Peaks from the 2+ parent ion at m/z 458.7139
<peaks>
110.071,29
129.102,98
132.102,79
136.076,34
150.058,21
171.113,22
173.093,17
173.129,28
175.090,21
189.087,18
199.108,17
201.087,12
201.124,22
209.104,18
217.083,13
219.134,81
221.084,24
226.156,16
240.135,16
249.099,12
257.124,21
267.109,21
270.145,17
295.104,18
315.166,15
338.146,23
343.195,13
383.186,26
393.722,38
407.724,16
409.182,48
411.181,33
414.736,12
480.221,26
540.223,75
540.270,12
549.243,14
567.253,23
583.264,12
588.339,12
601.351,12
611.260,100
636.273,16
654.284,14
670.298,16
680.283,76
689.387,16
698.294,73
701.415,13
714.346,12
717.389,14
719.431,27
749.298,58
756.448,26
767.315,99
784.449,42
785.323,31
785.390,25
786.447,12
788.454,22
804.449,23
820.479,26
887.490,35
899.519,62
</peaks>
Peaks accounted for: y_1 = 132.102; y_2 = 219.134; y_7 = 714.346; b_4 = 411.181; b_5 = 540.223; b_6 = 611.260; b_7 = 698.294; b_8 = 785.323; y_2-H2O = 201.124; b_7-H2O = 680.283; b_8-H2O = 767.315; a_2 = 175.090; a_4 = 383.186; a_6 = 583.264; a_7 = 670.298; internal AHE = 338.146; internal AAHE = 409.182; imm(H) = 110.071
Possible sequences: {"MAAHEASSL": "99%"}
Modified residues: none
Calculated monoisotopic mass: 915.4120 Da
Error: +1.3 ppm
Bond coverage: 6 of 8
From protein: Tyrosine-protein phosphatase non-receptor type 23 (PTPN23, Q9H3S7)
Residues: 363-371
Taxon: Homo sapiens
Measured neutral mass: 915.413 Da
Order not fixed by the main ion series: M1-A2, A3-H4

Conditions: The sample was prepared from Homo sapiens. Recorded for this sample: material: primary tumor tissue (large intestine); clinical group: colorectal adenocarcinoma; extract: HLA class I peptides (W6/32 immunoprecipitation). The experiment did not involve protease digestion of the sample. Instrument | Orbitrap Ascend.